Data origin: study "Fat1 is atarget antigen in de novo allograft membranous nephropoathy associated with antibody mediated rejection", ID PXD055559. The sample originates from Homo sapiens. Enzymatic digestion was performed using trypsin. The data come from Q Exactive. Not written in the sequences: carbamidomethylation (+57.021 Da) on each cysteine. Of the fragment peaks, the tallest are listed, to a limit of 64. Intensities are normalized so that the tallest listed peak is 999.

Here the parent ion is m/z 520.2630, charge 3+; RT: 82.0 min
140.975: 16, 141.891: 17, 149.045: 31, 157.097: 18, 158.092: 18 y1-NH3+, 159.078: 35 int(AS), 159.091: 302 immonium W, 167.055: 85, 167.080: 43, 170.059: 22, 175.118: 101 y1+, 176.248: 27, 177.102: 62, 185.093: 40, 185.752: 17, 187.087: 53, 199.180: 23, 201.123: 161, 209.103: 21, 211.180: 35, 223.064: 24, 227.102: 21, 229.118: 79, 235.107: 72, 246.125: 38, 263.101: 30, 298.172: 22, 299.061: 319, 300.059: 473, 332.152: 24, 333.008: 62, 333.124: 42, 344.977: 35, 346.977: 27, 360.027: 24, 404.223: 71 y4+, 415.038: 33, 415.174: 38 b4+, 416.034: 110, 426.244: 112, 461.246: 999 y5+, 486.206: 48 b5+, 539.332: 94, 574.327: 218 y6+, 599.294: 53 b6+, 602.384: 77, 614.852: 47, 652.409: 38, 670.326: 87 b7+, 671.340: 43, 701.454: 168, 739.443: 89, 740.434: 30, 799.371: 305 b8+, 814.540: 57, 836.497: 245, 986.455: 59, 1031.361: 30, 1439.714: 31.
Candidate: GYHGALAEWLGASAR
Confidence: 99%
Not ruled out: nothing close
PTMs: none
Bond coverage: 9 of 14
Protein's organism: Homo sapiens
Further peaks fit a co-eluting peptide: GFPSILGPPR [z=2] - 426.24 = y4+ | 539.33 = y5+ | 652.41 = y6+ | 739.44 = y7+ | 836.50 = y8+